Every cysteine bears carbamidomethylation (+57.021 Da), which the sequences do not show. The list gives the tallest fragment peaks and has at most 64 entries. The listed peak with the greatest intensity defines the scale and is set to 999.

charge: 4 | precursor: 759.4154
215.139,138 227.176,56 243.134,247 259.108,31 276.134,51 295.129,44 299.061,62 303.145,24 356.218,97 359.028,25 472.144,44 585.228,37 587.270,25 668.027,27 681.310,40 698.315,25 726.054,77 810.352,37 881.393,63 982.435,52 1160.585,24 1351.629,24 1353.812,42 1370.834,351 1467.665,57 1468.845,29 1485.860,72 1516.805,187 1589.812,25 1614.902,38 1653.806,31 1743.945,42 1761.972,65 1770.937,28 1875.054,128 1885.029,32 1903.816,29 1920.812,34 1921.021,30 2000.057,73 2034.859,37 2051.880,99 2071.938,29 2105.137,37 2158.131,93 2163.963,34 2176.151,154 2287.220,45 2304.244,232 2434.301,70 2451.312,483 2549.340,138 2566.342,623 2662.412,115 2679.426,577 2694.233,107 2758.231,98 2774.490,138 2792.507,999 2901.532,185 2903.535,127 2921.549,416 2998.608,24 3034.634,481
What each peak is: 1370.834 is y12; 1485.860 is y13 +D; 1614.902 is y14 +E; 1761.972 is y15 +F; 1875.054 is y16 +L; 2176.151 is y19 +GED; 726.054 is y19+++; 2304.244 is y20 +K; 2451.312 is y21 +F; 2566.342 is y22 +D; 2679.426 is y23 +L; 2792.507 is y24 +L; 2921.549 is y25 +E; 243.134 is b2 +IE; 356.218 is b3 +L; 1160.585 is b10; 1353.812 is y12-NH3; 1468.845 is y13-NH3; 2158.131 is y19-H2O; 2287.220 is y20-NH3; 2434.301 is y21-NH3; 2662.412 is y23-NH3; 2774.490 is y24-H2O; 2903.535 is y25-H2O; 215.139 is a2; 3034.634 is parent; 227.176 is int LL
Rank 1: IELLDFKGEDLFEDGGIIRRTKRKGE (confidence 0.90)
Mods: none | Calculated mass: 3033.6247 Da | Mass error: +2.6 ppm | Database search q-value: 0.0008 | Species: Homo sapiens | Precursor neutral mass: 3033.632 Da | Residues the ladder does not order: G8-D10, G15-E26

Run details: The analysed material came from Homo sapiens. Sample conditions: strain: HEK 293T cells (expression host); material: purified recombinant Sgk3 protein; extract: GluC digest. Proteolysis was carried out with Glu-C. Tandem mass spectra were obtained on Q Exactive. The peak lists were processed by MaxQuant, which moves fragments of known charge to their 1+ m/z.